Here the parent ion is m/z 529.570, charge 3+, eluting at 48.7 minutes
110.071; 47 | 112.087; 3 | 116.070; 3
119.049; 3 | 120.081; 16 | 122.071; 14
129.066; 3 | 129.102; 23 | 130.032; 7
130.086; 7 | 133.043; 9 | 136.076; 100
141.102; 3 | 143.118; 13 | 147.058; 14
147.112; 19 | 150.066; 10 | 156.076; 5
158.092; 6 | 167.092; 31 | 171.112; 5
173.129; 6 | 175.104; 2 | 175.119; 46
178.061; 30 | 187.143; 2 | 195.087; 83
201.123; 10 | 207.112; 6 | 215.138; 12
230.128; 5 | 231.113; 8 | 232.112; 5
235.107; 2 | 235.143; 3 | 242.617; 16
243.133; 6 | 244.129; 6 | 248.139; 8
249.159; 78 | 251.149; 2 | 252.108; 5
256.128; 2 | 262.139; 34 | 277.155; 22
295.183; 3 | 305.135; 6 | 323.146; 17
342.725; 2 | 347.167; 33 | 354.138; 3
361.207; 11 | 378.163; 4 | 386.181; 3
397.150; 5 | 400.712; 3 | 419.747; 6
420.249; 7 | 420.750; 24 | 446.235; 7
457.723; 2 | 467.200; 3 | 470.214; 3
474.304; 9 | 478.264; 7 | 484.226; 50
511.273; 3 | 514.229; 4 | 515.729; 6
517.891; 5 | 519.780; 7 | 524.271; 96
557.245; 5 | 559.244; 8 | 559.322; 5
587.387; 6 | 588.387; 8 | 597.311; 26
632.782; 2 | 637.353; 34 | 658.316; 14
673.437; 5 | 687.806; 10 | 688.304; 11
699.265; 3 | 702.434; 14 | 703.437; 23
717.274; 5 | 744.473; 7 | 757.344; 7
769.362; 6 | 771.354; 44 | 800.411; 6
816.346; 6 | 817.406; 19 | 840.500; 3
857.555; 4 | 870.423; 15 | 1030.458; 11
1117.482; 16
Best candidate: GHQFSC(cam)VC(pam)LHGDR
ID confidence: very likely
Alternative assignments: nothing close
Monoisotopic mass: 1585.6878 Da | Explained intensity: 39% | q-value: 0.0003 | Protein: ATP-dependent RNA helicase DDX1 (Ddx1, Q91VR5) | Protein positions: 537-549 | Taxon: Mus musculus | Observed mass: 1585.688 Da | Order not fixed by the main ion series: G1-H2, G11-D12
Peak labels: 110.07 -> immonium H | 112.09 -> immonium R-NH3 | 120.08 -> immonium F | 133.04 -> immonium C(cam) | 158.09 -> y1-NH3 | 167.09 -> a2 | 175.12 -> y1 | 195.09 -> b2 | 242.62 -> y4(2+) | 305.14 -> b3-H2O | 323.15 -> b3 | 347.17 -> y3 | 386.18 -> y6(2+) | 467.20 -> y4-NH3 | 470.21 -> b4 | 484.23 -> y4 | 515.73 -> y8(2+) | 557.25 -> b5 | 559.24 -> y9(2+) | 597.31 -> y5 | 632.78 -> y10(2+) | 687.81 -> y11-H2O(2+) | 688.30 -> y11-NH3(2+) | 699.27 -> b6-H2O | 717.27 -> b6 | 771.35 -> y6 | 816.35 -> b7 | 870.42 -> y7 | 1030.46 -> y8 | 1117.48 -> y9

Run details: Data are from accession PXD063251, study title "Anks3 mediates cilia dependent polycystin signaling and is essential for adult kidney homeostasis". Derived from Mus musculus. Recorded for this sample: strain: Pkd1 flox/flox; Pax8rtTA; TetOCre; material: primary kidney cell culture; extract: anti-Anks3 immunoprecipitate, 75 kDa gel band. The enzyme used for digestion was trypsin. Spectra from Q Exactive Plus.